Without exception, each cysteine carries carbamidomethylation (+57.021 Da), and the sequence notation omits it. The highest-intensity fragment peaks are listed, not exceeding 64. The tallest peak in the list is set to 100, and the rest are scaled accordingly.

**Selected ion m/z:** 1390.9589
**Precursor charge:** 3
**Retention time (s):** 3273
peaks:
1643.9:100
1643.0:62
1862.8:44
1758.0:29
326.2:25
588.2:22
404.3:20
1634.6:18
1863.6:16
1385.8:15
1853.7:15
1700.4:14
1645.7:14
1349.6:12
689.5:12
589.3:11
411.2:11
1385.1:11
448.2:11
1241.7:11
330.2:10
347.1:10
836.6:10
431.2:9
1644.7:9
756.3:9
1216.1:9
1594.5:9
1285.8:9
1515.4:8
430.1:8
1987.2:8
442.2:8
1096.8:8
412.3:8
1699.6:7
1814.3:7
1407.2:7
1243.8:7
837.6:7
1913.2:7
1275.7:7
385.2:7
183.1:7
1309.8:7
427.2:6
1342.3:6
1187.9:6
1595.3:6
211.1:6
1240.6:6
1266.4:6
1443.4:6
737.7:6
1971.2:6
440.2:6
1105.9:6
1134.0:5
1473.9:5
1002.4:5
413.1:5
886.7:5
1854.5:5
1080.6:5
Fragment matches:
m/z 404.3: y3
m/z 588.2: y5
m/z 689.5: y6
m/z 836.6: y7
m/z 1241.7: y22++
m/z 1349.6: y24++
m/z 1407.2: y25++
m/z 1594.5: y29++
m/z 1643.0: y30++
m/z 1699.6: y31++
m/z 1913.2: y35++
m/z 1275.7: y35+++
m/z 347.1: b3
m/z 448.2: b4
m/z 886.7: b8
m/z 1473.9: b14
m/z 183.1: b2-NH3
m/z 330.2: b3-NH3
m/z 430.1: b4-H2O
m/z 431.2: b4-NH3
m/z 756.3: b7-NH3
m/z 1634.6: y30-H2O++ or y30-NH3++
m/z 1853.7: y34-H2O++ or y34-NH3++
m/z 1385.1: parent-H2O+++
What it could be:
1. QAFTPIDLPCGSADESPAGDRECQ[Deamidated]TSLETSIFTPSPCK (moderate)
2. QAFTPIDLPCGSADESPAGDRECQTSLETSIFTPSPCK at M+1 (very weak)
Either deamidation, or the instrument picked a heavier isotope.
Measured neutral mass: 4169.855 Da

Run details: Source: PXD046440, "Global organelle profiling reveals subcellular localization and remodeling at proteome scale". Species in the dataset: Homo sapiens and Human coronavirus OC43. Recorded for this sample: strain: HEK293; material: cells. Peptides were generated by digestion with trypsin. Spectra were recorded on Orbitrap Fusion Lumos using HCD fragmentation. The fragment scans are low resolution (about ±0.5 m/z).